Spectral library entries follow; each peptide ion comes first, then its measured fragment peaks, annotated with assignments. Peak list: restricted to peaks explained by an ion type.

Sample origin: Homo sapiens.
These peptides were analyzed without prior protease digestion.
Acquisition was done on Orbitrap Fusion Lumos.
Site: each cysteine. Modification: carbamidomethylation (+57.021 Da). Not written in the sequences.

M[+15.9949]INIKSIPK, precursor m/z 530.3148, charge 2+
129.102[35] y1-H2O
147.112[5] y1
226.155[8] y2-H2O
233.131[11] a2
244.165[20] y2
261.126[3] b2
488.252[2] b4
521.307[3] prec-H2O²⁺
572.376[6] y5
685.462[4] y6
703.376[3] b6
798.454[7] b7-H2O
799.505[13] y7
816.464[9] b7
1059.620[100] prec
Match confidence: firm

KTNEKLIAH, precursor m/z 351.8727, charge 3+
110.071[42] immonium H
156.076[100] y1
209.103[8] y2-H2O
227.113[53] y2
327.165[6] b3-NH3
340.197[24] y3
345.139[8] int. TNE
346.196[6] prec-NH3³⁺
412.732[5] y7²⁺
453.281[21] y4
454.251[4] y8-H2O²⁺
456.208[7] b4-NH3
463.256[10] y8²⁺
473.237[6] b4
581.378[10] y5
601.329[7] b5
710.419[8] y6
Match confidence: firm